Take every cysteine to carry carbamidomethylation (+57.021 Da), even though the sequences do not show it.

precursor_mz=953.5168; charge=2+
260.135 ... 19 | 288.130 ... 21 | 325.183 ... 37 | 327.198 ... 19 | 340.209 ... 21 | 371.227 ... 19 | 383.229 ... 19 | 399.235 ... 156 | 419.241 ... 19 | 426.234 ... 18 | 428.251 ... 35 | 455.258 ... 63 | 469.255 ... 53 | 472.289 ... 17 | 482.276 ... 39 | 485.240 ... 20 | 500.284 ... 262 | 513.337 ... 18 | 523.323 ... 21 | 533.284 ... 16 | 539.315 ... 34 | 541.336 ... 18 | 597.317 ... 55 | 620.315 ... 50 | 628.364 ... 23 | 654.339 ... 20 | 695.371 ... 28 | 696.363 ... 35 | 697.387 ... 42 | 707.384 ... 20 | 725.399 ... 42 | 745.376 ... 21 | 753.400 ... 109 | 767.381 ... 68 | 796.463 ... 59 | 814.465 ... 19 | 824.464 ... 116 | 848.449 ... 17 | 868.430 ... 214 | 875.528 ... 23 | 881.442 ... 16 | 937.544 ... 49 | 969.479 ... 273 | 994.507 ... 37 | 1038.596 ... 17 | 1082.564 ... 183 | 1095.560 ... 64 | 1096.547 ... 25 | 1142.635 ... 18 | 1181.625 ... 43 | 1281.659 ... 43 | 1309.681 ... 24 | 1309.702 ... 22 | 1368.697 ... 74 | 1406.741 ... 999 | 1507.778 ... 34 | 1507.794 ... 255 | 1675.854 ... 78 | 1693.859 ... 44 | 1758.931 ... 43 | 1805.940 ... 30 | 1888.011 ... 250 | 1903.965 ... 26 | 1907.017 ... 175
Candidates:
#1 VLWTPQVLTN(deam)GVQFFR, probability 0.99
Modified residues: deamidation on N10; Chemical formula: C91H136N22O23; Calculated monoisotopic mass: 1905.0149 Da; Share of listed intensity explained: 69%; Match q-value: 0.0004; Protein: Galactose mutarotase (Galm, Q8K157); Residues: 116-131; Measured neutral mass: 1905.019 Da; Order taken from the database: V1-L2, G11-V12, F14-R16
What each peak is: 1406.741 is y(12), 969.479 is y(8), 500.284 is b(4), 1507.794 is y(13), 868.430 is y(7), 1082.564 is y(9), 399.235 is b(3), 824.464 is b(7), 753.400 is y(6), 1675.854 is y(14)-H2O, 796.463 is a(7), 597.317 is y(4), 469.255 is y(3), 937.544 is b(8), 1693.859 is y(14), 1181.625 is y(10), 725.399 is b(6), 482.276 is b(4)-H2O, 325.183 is internal-PQV, 539.315 is internal-PQVLT, 695.371 is y(12)-NH3(2+), 1309.681 is y(11), 1309.702 is b(12), 654.339 is internal-PQVLTN(deam), 707.384 is b(6)-H2O, 485.240 is y(8)(2+), 426.234 is internal-TPQV, 1038.596 is b(9), 472.289 is a(4)

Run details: This sample is of Mus musculus origin. Sample details: material: sperm from caudal epididymis; time: 8 weeks old; multiplexed genotypes: Tmem232 knockout and wild type. Peptides were generated by digestion with trypsin. Which instrument? timsTOF Pro. These are deconvoluted peaks, so an ion of higher charge, the precursor included, can appear at its 1+ m/z.